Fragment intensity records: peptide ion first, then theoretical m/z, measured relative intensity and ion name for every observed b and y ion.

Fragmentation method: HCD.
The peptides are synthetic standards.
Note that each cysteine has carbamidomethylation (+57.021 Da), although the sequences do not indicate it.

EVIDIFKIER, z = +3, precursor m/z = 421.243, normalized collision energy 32
175.119 1899 "y1+"
229.118 4299 "b2+"
273.174 1100 "y4++"
304.162 1400 "y2+"
342.202 800 "b3+"
346.708 5200 "y5++"
403.250 3701 "y6++"
417.246 5601 "y3+"
460.764 10000 "y7++"
517.306 3799 "y8++"
545.341 5698 "y4+"
692.409 7002 "y5+"
805.493 1100 "y6+"
920.520 1600 "y7+"

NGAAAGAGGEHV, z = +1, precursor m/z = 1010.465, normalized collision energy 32
172.072 1200 "b2+"
243.109 2300 "b3+"
255.145 10000 "y2+"
314.146 1801 "b4+"
384.188 1400 "y3+"
441.209 2000 "y4+"
498.231 6299 "y5+"
569.268 2600 "y6+"
626.289 6499 "y7+"
697.326 3401 "y8+"
768.363 2500 "y9+"
839.401 1899 "y10+"
893.386 4399 "b11+"

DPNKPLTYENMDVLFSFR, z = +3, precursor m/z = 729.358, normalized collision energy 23
175.119 1200 "y1+"
213.087 500 "b2+"
322.187 1000 "y2+"
384.724 200 "y6++"
409.219 3601 "y3+"
455.225 1100 "b4+"
465.240 500 "b8++"
507.758 500 "y8++"
529.761 2500 "b9++"
556.288 8901 "y4+"
564.779 1100 "y9++"
586.783 5601 "b10++"
652.303 2500 "b11++"
665.362 900 "b6+"
669.372 10000 "y5+"
709.816 7900 "b12++"
759.351 5098 "b13++"
761.356 500 "y12++"
766.409 1700 "b7+"
768.440 3701 "y6+"
815.893 2200 "b14++"
866.424 1000 "y14++"
883.467 7402 "y7+"
889.427 800 "b15++"
929.473 1600 "b8+"
930.472 800 "y15++"
1014.508 1700 "y8+"
1058.515 1200 "b9+"
1128.551 1400 "y9+"
1172.558 1200 "b10+"

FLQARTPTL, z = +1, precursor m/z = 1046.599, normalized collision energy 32
261.160 1801 "b2+"
330.202 3101 "y3+"
389.218 3999 "b3+"
431.250 1500 "y4+"
460.255 2100 "b4+"
587.351 1300 "y5+"
616.357 10000 "b5+"
717.404 6602 "b6+"
915.505 2400 "b8+"

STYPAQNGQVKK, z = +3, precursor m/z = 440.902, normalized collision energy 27
147.113 500 "y1+"
189.087 1300 "b2+"
275.208 200 "y2+"
436.751 600 "y8++"
485.277 10000 "y9++"
559.356 300 "y5+"
566.809 5601 "y10++"
617.333 200 "y11++"
673.399 600 "y6+"
801.458 500 "y7+"
872.495 900 "y8+"
969.548 300 "y9+"

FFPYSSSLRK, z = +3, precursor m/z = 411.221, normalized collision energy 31
147.113 900 "y1+"
295.144 900 "b2+"
303.214 300 "y2+"
339.201 300 "y6++"
416.298 300 "y3+"
420.732 1200 "y7++"
469.259 5200 "y8++"
503.330 700 "y4+"
542.793 300 "y9++"
590.362 1899 "y5+"
677.394 10000 "y6+"
840.457 5801 "y7+"

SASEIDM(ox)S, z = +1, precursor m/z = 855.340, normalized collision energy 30
159.076 1801 "b2+"
246.108 1500 "b3+"
253.085 2400 "y2+"
368.112 5200 "y3+"
375.151 10000 "b4+"
488.235 1700 "b5+"
603.262 2500 "b6+"